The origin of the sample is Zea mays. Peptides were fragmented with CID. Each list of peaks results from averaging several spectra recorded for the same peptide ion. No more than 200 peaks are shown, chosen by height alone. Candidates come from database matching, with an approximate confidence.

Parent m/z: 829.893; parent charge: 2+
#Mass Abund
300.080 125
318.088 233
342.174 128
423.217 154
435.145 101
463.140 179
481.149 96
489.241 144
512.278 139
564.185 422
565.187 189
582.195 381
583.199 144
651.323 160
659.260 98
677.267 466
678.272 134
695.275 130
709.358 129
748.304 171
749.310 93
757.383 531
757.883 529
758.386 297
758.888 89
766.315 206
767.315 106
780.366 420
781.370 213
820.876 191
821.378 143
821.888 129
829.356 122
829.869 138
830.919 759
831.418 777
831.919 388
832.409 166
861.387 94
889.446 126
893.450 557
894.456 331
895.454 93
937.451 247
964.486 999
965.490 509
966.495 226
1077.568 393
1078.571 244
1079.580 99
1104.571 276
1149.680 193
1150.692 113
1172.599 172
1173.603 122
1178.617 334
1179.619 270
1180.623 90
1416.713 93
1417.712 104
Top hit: DDSYTIALEEVFEK (99%)
Mods: none
Formula: C74H111N15O28
Calculated mass: 1657.7723 Da
Intensity explained: 60%
Marked peaks:
964.486,y8
893.450,y7
965.490,y8 iso1
677.267,b6-H2O
564.185,b5-H2O
780.366,y6
1077.568,y9
582.195,b5
1178.617,y10
894.456,y7 iso1
1179.619,y10 iso1
1078.571,y9 iso1
318.088,b3
966.495,y8 iso2
781.370,y6 iso1
766.315,b7
820.876,parent-H2O^2
565.187,b5-H2O iso1
463.140,b4-H2O
748.304,b7-H2O
651.323,y5
423.217,y3
583.199,b5 iso1
821.378,parent-H2O^2 iso1
829.869,parent^2
678.272,b6-H2O iso1
695.275,b6
821.888,parent-H2O^2 iso2
300.080,b3-H2O
767.315,b7 iso1
1079.580,y9 iso2
481.149,b4
861.387,b8-H2O
749.310,b7-H2O iso1
895.454,y7 iso2
1180.623,y10 iso2